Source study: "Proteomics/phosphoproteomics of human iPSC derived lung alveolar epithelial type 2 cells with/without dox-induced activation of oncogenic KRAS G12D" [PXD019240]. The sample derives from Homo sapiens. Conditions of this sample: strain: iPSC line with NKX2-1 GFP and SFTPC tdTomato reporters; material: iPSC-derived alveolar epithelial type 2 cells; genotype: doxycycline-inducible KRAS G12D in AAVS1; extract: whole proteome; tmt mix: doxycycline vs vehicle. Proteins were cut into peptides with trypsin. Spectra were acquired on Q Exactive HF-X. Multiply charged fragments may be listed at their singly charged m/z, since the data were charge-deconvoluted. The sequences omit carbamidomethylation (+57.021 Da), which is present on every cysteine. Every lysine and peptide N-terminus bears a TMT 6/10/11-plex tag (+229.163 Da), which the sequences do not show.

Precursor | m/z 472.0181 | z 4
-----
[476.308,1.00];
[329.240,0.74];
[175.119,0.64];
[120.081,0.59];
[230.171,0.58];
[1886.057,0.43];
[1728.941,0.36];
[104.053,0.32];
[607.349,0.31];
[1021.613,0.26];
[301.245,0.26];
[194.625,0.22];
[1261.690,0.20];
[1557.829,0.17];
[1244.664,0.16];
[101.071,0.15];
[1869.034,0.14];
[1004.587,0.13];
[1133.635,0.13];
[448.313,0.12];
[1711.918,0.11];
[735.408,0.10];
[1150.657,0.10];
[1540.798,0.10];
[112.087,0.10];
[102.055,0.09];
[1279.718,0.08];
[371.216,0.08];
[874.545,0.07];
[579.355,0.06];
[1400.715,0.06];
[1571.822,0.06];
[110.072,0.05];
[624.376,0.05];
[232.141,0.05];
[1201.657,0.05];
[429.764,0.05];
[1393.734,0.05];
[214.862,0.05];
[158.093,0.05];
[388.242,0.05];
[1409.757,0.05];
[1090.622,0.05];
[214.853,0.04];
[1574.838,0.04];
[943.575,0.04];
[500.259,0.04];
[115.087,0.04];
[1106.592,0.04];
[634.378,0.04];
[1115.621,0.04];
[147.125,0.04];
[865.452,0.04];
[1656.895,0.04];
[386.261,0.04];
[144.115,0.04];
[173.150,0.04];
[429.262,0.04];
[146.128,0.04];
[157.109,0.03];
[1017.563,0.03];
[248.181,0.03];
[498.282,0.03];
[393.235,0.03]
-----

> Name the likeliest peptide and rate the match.
VFMQEFKEGRR
Match confidence: high

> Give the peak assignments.
b2 = 476.308, b1 = 329.240, y1 = 175.119, Imm-F = 120.081, intact tag = 230.171, Imm-M = 104.053, b3 = 607.349, y6 = 1021.613, a1 = 301.245, y3^2+ = 194.625, y8-NH3 = 1261.690, Imm-Q = 101.071, y6-NH3 = 1004.587, y7-NH3 = 1133.635, a2 = 448.313, b4 = 735.408, y7 = 1150.657, Imm-R-NH3 = 112.087, Imm-E = 102.055, y3-NH3 = 371.216, y5 = 874.545, a3 = 579.355, y1-NH3 = 158.093, y3 = 388.242, y9 = 1409.757, y4-NH3 = 500.259, int(EFK) = 634.378, y5-NH3^2+ = 429.262, y1-H2O = 157.109

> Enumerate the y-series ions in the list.
y1, y3, y5, y6, y7 and y9.